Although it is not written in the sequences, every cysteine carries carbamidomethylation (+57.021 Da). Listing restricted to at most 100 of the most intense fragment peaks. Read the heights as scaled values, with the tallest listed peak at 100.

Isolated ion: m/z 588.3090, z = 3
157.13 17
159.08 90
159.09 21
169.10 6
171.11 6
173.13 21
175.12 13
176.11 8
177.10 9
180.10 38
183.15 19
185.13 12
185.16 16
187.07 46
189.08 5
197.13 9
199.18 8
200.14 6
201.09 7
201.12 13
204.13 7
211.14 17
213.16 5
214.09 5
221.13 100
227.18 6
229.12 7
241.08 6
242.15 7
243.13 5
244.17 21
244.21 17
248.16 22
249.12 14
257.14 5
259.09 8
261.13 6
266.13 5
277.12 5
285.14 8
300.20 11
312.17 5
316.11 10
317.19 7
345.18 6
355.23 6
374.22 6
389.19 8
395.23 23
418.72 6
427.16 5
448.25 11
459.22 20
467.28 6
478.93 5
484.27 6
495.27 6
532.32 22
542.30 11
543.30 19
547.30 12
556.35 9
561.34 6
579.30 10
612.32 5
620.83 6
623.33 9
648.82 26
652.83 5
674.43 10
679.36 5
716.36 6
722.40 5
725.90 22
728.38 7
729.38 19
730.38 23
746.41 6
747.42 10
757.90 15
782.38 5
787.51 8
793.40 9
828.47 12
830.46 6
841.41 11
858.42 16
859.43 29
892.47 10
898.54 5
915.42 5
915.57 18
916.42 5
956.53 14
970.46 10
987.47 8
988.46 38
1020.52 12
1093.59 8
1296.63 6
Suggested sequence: TFPLFHQVNM[Oxidation]PLFR (0.99)
Backbone bonds with an ion: 9 of 13 | Species: Entamoeba histolytica | Measured neutral mass: 1761.905 Da | Order not shown by the fragments: T1-F2, P3-L4, P11-F13
Identified fragments:
y1: 175.12
a2: 221.13
b2: 249.12
y4: 532.32
y9-64^2: 547.30
y9^2: 579.30
y10-64^2: 620.83
y10^2: 652.83
y5: 679.36
y12-64^2: 725.90
y12^2: 757.90
y6: 793.40
y7-64: 828.47
y7: 892.47
y8-64: 956.53
y8: 1020.52
y9-64: 1093.59

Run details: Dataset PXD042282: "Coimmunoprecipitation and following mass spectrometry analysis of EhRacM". The sample was obtained from Entamoeba histolytica HM-1:IMSS. The sample: strain: HM-1:IMSS; material: trophozoites; genotype: HA-EhRacM overexpression; treatment: DSP crosslinking; medium: BIS medium; extract: anti-HA co-immunoprecipitation eluate. Protein digestion was performed with trypsin. MS/MS acquired on Orbitrap Fusion Lumos.